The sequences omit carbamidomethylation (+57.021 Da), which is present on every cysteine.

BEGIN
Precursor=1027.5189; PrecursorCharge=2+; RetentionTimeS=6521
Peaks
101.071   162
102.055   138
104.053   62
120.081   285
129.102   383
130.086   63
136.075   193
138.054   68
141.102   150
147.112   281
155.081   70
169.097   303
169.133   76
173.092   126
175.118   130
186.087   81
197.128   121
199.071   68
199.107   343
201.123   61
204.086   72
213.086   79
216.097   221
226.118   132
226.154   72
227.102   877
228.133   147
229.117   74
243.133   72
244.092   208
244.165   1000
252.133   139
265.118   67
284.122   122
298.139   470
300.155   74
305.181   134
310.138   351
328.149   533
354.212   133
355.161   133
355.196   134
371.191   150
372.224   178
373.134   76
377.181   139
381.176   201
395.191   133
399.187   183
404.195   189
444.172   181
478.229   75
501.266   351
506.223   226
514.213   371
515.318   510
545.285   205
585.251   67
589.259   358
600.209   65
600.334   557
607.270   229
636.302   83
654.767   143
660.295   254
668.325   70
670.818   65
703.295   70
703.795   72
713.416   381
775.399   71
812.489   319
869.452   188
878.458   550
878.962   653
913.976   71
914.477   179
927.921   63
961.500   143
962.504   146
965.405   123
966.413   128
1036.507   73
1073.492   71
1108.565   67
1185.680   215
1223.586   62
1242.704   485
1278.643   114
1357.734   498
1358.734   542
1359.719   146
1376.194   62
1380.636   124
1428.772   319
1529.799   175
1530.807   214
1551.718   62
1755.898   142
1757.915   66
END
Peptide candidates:
  EPAPETADGPYLVIVEQPK with an M+1 precursor, fairly high
Mods: none; Calculated mass: 2052.0415 Da; Share of listed intensity explained: 67%; From protein: Nuclear factor NF-kappa-B p100 subunit (NFKB2, Q00653); Location: 29-47; Species: Homo sapiens; Residues whose order the peaks leave open: E5-T6, P10-L12
Peaks accounted for: imm. Q = 101.071 | a1 = 102.055 | y1-H2O = 129.102 | y1-NH3 = 130.086 | imm. Y = 136.075 | internal-PA-CO = 141.102 | y1 = 147.112 | internal-GP = 155.081 | internal-PA = 169.097 | internal-TA = 173.092 | a2 = 199.107 | internal-VE-CO = 201.123 | internal-QP = 226.118 | y2-H2O = 226.154 | b2 = 227.102 | internal-VE = 229.117 | internal-ADG = 244.092 | y2 = 244.165 | b3 = 298.139 | internal-PET-H2O = 310.138 | internal-PET = 328.149 | y3-H2O = 354.212 | internal-EQP = 355.161 | y3-NH3 = 355.196 | y3 = 372.224 | b4-H2O = 377.181 | b4 = 395.191 | internal-APET = 399.187 | y4 = 501.266 | b5-H2O = 506.223 | internal-PETAD = 514.213 | y5 = 600.334 | b6-H2O = 607.270 | y6 = 713.416 | y7 = 812.489 | y16-H2O²⁺ = 869.452 | y16²⁺ = 878.458 | y16²⁺+i = 878.962 | y17²⁺ = 913.976 | y17²⁺+i = 914.477 | y18²⁺ = 962.504 | y10 = 1185.680 | y11 = 1242.704 | y12 = 1357.734 | y12+i = 1358.734 | y13 = 1428.772 | y16 = 1755.898

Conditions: This sample is of Homo sapiens origin. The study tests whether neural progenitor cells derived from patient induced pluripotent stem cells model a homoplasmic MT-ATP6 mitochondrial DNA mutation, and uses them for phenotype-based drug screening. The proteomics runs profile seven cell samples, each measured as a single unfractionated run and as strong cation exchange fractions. The enzyme used for digestion was trypsin. Fragmentation: HCD.